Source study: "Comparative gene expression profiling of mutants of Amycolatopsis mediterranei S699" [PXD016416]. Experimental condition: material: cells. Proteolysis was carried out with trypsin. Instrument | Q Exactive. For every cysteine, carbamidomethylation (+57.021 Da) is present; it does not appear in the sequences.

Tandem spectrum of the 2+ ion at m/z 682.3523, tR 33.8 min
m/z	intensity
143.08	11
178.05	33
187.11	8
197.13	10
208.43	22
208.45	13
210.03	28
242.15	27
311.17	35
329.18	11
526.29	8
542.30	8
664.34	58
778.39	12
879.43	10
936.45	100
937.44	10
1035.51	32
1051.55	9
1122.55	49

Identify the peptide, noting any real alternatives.
AAVSVGTNPTFSGR
Conf.: firm, 99%

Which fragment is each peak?
mz,ion
143.08,b2
187.11,internal VS
242.15,b3
311.17,b4-H2O
329.18,b4
664.34,y6
778.39,y7
879.43,y8
936.45,y9
1035.51,y10
1122.55,y11

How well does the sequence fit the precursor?
Theory gives m/z 682.3519; the error is then +0.6 ppm.